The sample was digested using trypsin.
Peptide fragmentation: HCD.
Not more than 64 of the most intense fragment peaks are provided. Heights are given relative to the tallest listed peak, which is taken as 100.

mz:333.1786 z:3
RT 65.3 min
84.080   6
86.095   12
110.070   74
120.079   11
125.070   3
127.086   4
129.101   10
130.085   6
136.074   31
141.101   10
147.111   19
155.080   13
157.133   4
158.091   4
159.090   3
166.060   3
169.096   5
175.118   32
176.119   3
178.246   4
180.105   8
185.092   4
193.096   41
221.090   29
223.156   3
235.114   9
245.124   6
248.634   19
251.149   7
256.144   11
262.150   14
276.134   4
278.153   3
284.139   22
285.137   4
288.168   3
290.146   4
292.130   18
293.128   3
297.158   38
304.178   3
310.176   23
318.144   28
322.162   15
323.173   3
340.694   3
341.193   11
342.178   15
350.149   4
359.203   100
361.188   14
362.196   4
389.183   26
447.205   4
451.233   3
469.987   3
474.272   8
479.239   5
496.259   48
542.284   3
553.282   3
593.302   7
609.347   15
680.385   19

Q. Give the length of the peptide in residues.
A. Residues: 9.

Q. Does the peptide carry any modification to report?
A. The answer is no.

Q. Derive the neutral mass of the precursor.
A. Multiplying (m/z − 1.00728) by 3 gives a neutral mass of 996.514 Da.

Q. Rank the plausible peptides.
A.
1. PGYALHPSR (prob. 0.99)

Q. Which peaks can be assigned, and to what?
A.
imm(L/I)	86.10
imm(H)	110.07
a2+	127.09
imm(Y)	136.07
b2+	155.08
y1-NH3+	158.09
y1+	175.12
y1+ isotope	176.12
y3++	180.11
int(PS)	185.09
int(GY-CO)	193.10
int(GY)	221.09
int(LH-CO)	223.16
y2-NH3+	245.12
y4++	248.63
int(LH)	251.15
y2+	262.15
a3+	290.15
int(GYA)	292.13
b3+	318.14
y6++	340.69
y3-H2O+	341.19
y3-NH3+	342.18
y3+	359.20
a4+	361.19
b4+	389.18
y4-NH3+	479.24
y4+	496.26
y5+	609.35
y6+	680.39

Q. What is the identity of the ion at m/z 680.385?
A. Ion y6+ is the peak at m/z 680.385: the last 6 residues (ALHPSR), charge 1+.

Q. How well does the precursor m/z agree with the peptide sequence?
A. Against the calculated m/z of 333.1786, the error is -0.1 ppm.

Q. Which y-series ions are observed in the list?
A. y1, y2, y3, y4, y5 and y6.